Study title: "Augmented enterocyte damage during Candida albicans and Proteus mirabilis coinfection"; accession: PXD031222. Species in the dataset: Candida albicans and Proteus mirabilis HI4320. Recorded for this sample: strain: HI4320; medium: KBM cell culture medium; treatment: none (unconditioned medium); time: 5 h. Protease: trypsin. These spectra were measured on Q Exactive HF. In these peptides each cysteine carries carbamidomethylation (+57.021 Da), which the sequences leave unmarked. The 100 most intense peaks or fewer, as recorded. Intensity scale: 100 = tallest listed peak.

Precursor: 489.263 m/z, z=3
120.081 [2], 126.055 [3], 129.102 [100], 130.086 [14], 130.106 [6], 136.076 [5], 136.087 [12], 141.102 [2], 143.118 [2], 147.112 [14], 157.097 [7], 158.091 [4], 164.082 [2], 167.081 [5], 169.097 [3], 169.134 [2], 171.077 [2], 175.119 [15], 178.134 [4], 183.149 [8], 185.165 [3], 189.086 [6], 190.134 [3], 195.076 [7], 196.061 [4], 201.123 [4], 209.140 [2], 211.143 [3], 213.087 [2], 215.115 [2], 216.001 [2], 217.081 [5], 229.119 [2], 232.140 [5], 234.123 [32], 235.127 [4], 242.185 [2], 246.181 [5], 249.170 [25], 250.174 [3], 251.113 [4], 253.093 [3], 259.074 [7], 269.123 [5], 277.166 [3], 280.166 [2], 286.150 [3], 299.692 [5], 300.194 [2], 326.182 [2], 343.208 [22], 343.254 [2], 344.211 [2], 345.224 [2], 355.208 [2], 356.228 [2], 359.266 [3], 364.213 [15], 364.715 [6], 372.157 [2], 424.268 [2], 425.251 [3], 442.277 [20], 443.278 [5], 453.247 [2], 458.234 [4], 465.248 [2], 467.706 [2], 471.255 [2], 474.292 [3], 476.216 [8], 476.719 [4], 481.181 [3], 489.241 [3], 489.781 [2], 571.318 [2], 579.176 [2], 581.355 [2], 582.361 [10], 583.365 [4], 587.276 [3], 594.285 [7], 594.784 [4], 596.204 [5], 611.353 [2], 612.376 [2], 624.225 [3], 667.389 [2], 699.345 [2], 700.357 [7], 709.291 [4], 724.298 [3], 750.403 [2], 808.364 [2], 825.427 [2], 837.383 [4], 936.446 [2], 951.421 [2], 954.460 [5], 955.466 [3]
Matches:
- GVGGLKDNNHDLVK	0.98
Modified residues: none; Elemental formula: C62H104N20O21; Bond coverage: 7 of 13; Precursor neutral mass: 1464.767 Da; Peptide ends: one end was not made by the enzyme
Labelled peaks: a_2 (129.10) | y_1-NH3 (130.09) | y_1 (147.11) | b_2 (157.10) | a_2 iso1 (130.11) | y_2 (246.18) | y_8 (954.46) | y_4 (474.29) | y_8 iso1 (955.47) | y_3 (359.27) | internal-DNNH (481.18) | internal-LKDN (471.26) | y_8-H2O (936.45) | internal-HDLV (465.25) | y_5 (611.35) | internal-GGLK (356.23)